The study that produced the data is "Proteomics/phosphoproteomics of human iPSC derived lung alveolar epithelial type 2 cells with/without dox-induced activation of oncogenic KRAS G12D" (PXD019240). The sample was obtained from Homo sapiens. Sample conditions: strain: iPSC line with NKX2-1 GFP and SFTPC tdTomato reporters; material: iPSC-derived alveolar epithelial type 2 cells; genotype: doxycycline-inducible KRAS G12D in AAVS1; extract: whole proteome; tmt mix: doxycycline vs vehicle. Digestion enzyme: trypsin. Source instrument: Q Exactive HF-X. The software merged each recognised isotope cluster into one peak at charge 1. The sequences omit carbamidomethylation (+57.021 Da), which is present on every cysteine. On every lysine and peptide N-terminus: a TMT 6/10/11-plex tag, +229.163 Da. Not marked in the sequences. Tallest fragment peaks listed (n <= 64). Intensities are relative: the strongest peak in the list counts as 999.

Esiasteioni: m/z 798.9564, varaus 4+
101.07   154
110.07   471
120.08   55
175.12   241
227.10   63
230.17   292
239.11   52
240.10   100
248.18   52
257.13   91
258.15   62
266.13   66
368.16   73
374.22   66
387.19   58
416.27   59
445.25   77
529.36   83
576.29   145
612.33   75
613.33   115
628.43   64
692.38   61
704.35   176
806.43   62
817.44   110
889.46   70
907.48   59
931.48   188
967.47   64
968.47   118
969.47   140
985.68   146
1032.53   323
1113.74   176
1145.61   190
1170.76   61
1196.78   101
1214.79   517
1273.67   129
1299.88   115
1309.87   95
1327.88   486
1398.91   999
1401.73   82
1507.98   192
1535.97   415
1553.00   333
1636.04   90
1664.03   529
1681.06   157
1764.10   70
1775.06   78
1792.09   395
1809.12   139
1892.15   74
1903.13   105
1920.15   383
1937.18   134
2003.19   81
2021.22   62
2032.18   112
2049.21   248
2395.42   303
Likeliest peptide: SVLVKQTIAHQQQQLTNLQMAAQR
Confidence: very strong
PTMs: only the fixed ones
Intensity explained: 73%
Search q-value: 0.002
Neutral mass: 3191.796 Da
Peak annotations: y1 at 175.12, y3 at 374.22, y4 at 445.25, y5 at 576.29, y6 at 704.35, y7 at 817.44, y8 at 931.48, y9 at 1032.53, y10 at 1145.61, y11 at 1273.67, y12 at 1401.73, b2 at 416.27, b3 at 529.36, b4 at 628.43, b5 at 985.68, b6 at 1113.74, b7 at 1214.79, b8 at 1327.88, b9 at 1398.91, b10 at 1535.97, b11 at 1664.03, b12 at 1792.09, b13 at 1920.15, b7-H2O at 1196.78, b8-H2O at 1309.87, b12-NH3 at 1775.06, b13-NH3 at 1903.13, a8 at 1299.88, a10 at 1507.98, a11 at 1636.04, a12 at 1764.10, a13 at 1892.15, int. QQ at 257.13, int. HQ at 266.13, Imm-Q at 101.07, Imm-H at 110.07, intact tag at 230.17